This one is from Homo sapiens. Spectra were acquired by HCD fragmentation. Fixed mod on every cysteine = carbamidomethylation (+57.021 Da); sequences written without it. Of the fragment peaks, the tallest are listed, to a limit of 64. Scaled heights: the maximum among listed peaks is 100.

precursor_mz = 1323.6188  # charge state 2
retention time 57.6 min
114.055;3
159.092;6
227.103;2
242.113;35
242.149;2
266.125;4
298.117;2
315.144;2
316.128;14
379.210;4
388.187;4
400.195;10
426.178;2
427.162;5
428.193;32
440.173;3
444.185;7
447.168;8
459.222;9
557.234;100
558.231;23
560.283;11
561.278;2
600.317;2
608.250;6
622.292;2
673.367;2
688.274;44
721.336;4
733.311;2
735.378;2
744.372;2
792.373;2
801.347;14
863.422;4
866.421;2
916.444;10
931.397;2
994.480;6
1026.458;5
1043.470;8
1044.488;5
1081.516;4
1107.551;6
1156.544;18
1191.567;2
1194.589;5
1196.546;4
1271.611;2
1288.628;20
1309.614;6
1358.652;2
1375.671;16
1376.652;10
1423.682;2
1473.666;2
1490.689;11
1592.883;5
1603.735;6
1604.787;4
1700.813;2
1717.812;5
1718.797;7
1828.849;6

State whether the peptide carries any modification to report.
Yes, the peptide has acetylation on the N-terminus.

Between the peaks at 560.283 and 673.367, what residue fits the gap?
The distance between the peaks is 113.084, which fits the residue mass of leucine or isoleucine (L/I), 113.084.

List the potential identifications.
[Acetyl]-AQWEMLQNLDSPFQDQLHQLY, 99%

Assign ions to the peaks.
mz,ion
560.283,y(4)
673.367,y(5)
916.444,y(7)
1191.567,y(9)
1288.628,y(10)
1375.671,y(11)
1490.689,y(12)
1717.812,y(14)
114.055,b(1)
242.113,b(2)
428.193,b(3)
557.234,b(4)
688.274,b(5)
1156.544,b(9)
1271.611,y(10)-NH3
1473.666,y(12)-NH3
1828.849,y(15)-NH3
400.195,a(3)
242.149,int LQ
266.125,int HQ
298.117,int WE-H2O
315.144,int QW
316.128,int WE
379.210,int QLH
426.178,int QWE-H2O
444.185,int QWE
447.168,int WEM
159.092,imm(W)